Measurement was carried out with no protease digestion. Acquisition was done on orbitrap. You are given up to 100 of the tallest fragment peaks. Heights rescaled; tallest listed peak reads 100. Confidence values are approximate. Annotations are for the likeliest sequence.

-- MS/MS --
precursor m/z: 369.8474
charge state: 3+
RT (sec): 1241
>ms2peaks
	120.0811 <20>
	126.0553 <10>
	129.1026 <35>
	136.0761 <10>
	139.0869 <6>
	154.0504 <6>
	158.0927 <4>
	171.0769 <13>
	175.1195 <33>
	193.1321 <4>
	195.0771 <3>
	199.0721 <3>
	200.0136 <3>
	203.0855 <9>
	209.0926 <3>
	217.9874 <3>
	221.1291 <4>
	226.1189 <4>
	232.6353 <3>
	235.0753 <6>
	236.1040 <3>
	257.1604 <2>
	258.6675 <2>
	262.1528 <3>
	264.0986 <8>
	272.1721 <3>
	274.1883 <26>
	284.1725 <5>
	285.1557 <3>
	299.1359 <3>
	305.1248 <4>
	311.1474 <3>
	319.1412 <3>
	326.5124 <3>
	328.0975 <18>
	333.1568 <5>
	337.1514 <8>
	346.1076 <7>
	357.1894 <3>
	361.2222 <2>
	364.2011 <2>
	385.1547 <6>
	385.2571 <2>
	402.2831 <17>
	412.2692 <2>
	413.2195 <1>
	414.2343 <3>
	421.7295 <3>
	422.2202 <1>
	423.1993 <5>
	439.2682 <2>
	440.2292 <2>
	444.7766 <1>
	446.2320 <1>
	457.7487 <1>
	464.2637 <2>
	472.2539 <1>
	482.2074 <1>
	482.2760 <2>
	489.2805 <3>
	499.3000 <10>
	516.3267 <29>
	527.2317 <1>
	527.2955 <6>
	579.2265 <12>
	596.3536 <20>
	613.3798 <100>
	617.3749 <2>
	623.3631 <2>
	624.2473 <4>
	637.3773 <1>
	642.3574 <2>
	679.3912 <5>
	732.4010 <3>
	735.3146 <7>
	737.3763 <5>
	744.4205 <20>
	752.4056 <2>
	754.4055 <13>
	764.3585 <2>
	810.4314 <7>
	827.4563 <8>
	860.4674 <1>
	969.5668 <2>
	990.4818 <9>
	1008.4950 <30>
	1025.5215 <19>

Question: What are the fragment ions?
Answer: y1 +R at 175.1195, y2 +V at 274.1883, y3 +K at 402.2831, y4 +N at 516.3267, y4²⁺ at 258.6675, y5 +P at 613.3798, y6 +M at 744.4205, y7²⁺ +M(+15.99) at 446.2320, y1-NH3 at 158.0927, y2-NH3 at 257.1604, y3-NH3 at 385.2571, y3-NH3²⁺ at 193.1321, y4-NH3 at 499.3000, y5-NH3 at 596.3536, y6-NH3²⁺ at 364.2011, y7-CH4SO at 827.4563, y7-CH4SO²⁺ at 414.2343, b2-H2O at 199.0721, b3-H2O at 346.1076, int. SM(+15.99) at 235.0753, int. PNKV at 439.2682

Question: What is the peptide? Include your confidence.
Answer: ESM(+15.99)MPNKVR (99%)

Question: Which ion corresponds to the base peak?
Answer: Peak at m/z 613.3798, assigned y5: the last 5 residues (PNKVR), charge 1+.

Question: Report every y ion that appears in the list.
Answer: y1, y2, y3, y4, y5, y6 and y7.